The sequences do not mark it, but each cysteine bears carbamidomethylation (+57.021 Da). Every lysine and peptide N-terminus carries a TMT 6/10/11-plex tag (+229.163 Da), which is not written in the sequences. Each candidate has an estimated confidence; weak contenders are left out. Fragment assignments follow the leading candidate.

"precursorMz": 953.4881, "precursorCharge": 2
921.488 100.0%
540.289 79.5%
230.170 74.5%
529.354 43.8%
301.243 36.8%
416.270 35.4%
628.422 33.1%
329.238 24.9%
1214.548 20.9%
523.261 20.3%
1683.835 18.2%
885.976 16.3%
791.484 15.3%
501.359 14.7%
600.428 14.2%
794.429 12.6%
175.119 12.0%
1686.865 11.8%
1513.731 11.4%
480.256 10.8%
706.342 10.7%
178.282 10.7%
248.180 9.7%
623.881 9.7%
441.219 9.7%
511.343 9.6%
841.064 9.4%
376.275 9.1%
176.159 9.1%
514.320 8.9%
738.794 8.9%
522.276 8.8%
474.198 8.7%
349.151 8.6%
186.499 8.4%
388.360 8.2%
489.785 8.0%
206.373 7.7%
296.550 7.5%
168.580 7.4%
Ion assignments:
175.12: y1
540.29: y5
329.24: b1
416.27: b2
529.35: b3
628.42: b4
791.48: b5
523.26: y5-NH3
1214.55: y11-CH4SO
1513.73: y14-CH4SO
511.34: b3-H2O
301.24: a1
501.36: a3
600.43: a4
921.49: parent-CH4SO(2+)
349.15: int YGQ
230.17: whole tag
Interpretation: VSLVYGQM[Oxidation]NEPPGNR - confident, 99%
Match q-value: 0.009
Order taken from the database: G6-E10, P11-N14

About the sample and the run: Digestion protease: trypsin. Spectra were acquired on Orbitrap Fusion Lumos.